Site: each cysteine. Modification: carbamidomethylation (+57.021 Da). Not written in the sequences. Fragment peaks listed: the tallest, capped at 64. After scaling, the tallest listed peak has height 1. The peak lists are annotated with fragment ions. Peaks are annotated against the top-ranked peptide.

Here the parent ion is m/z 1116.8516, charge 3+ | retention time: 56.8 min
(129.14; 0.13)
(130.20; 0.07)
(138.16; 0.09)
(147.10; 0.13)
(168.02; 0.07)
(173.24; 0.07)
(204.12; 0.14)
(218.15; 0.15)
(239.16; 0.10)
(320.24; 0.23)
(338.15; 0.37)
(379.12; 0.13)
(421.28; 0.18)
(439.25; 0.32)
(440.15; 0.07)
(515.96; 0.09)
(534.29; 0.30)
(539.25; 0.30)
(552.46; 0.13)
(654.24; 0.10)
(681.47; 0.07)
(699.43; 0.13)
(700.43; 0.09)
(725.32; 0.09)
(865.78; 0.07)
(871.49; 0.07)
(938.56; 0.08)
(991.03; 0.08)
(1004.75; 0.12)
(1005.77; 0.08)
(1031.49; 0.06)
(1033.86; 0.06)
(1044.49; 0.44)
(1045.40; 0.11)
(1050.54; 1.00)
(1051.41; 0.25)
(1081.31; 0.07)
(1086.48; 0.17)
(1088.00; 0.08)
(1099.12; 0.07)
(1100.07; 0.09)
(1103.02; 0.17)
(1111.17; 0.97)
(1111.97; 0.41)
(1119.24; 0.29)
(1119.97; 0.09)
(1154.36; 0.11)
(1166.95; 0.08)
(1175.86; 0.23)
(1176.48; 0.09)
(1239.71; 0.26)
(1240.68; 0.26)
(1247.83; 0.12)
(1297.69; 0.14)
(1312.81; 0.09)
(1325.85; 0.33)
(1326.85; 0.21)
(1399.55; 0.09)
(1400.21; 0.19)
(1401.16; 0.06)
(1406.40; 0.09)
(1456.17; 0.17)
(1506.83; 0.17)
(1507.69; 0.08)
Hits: no reliable match
Observed mass: 3347.533 Da

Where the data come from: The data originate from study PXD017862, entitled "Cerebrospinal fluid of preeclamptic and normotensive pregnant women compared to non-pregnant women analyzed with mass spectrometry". The biological source of the sample is Homo sapiens. The sample: material: cerebrospinal fluid; clinical group: non-pregnant. enzyme=trypsin. Acquisition: HCD on Orbitrap Fusion Lumos. MS2 resolution: low (0.5 m/z tolerance).